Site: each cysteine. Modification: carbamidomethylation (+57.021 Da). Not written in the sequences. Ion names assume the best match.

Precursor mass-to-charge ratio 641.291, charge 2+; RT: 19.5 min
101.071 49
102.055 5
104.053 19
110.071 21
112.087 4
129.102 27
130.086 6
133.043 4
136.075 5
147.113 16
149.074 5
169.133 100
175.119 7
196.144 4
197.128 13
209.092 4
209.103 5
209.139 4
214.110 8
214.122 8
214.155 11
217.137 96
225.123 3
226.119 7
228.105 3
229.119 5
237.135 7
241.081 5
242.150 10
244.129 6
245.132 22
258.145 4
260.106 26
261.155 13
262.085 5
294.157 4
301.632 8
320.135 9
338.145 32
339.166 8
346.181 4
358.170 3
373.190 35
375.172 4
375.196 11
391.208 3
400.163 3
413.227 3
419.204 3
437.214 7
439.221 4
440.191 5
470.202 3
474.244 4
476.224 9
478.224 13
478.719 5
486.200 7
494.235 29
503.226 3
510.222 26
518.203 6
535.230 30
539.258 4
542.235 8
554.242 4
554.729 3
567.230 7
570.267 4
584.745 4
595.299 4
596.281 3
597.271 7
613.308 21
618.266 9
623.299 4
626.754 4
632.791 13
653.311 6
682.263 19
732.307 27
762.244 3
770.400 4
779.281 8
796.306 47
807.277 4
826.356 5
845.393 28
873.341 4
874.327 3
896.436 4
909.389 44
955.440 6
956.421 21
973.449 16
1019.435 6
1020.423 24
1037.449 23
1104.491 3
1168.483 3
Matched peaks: 147.113 is y1, 261.155 is y2, 375.196 is y3, 535.230 is y4, 682.263 is y5, 796.306 is y6, 909.389 is y7, 1037.449 is y8, 1168.483 is y9, 584.745 is y9^2+, 245.132 is b2, 373.190 is b3, 129.102 is y1-H2O, 130.086 is y1-NH3, 244.129 is y2-NH3, 358.170 is y3-NH3, 518.203 is y4-NH3, 618.266 is y5-CH4SO, 732.307 is y6-CH4SO, 779.281 is y6-NH3, 845.393 is y7-CH4SO, 973.449 is y8-CH4SO, 1020.423 is y8-NH3, 1104.491 is y9-CH4SO, 217.137 is a2, 375.172 is int. LNM[Oxidation], 503.226 is int. QLNM[Oxidation], 101.071 is Q immonium, 104.053 is M immonium, 133.043 is C(cam) immonium
Potential peptides:
1. LMQLNM[Oxidation]CNNK - 99%
Formula: C50H88N16O17S3 | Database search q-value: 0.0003

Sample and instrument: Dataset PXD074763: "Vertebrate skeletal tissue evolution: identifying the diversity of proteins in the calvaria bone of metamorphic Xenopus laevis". Origin (species): Xenopus laevis. Protease used: trypsin. Spectra from Q Exactive HF-X, fragmentation method HCD.